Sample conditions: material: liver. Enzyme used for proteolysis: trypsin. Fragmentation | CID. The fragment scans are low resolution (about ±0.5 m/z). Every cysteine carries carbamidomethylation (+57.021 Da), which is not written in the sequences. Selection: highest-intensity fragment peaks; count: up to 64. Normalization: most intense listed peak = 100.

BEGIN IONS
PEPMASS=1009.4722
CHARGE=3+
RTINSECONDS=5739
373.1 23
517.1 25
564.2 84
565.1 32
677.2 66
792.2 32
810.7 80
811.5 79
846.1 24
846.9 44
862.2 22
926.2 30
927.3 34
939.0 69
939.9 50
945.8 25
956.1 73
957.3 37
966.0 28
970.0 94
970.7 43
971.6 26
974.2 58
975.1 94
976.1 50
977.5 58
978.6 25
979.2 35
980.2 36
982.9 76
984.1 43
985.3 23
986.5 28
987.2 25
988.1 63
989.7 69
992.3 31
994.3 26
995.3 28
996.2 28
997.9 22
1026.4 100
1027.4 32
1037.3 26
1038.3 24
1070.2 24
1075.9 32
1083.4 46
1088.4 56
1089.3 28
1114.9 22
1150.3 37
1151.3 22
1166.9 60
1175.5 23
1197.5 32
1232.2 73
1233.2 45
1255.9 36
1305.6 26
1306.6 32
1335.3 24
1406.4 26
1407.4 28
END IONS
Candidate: GSPCDPTFILSCAPCNVICSIIFQNR (confidence 90%)
Mods: only the fixed ones
Calculated mass: 3025.3918 Da
Error: +1.0 ppm
Share of listed intensity explained: 44%
Cleavages seen: 13 of 25
Neutral mass: 3025.395 Da
Fragment ions:
| m/z | ion |
|---|---|
| 517.1 | b5 |
| 564.2 | y4 |
| 565.1 | y4 M+1 |
| 677.2 | y5 |
| 810.7 | y13 2+ |
| 846.9 | y14 2+ |
| 862.2 | b8 |
| 926.2 | y15 2+ |
| 939.0 | b17 2+ |
| 970.0 | y16 2+ |
| 986.5 | b18-H2O 2+ |
| 995.3 | b18 2+ |
| 1026.4 | y17 2+ |
| 1037.3 | y8 |
| 1075.9 | b19 2+ |
| 1083.4 | y18 2+ |
| 1088.4 | b10 |
| 1089.3 | b10 M+1 |
| 1150.3 | y9 |
| 1151.3 | y9 M+1 |
| 1175.5 | b11 or b21 2+ |
| 1232.2 | b22 2+ |
| 1255.9 | y21 2+ |
| 1305.6 | b23 2+ |
| 1335.3 | b12 |
| 1406.4 | b13 |
| 1407.4 | b13 M+1 |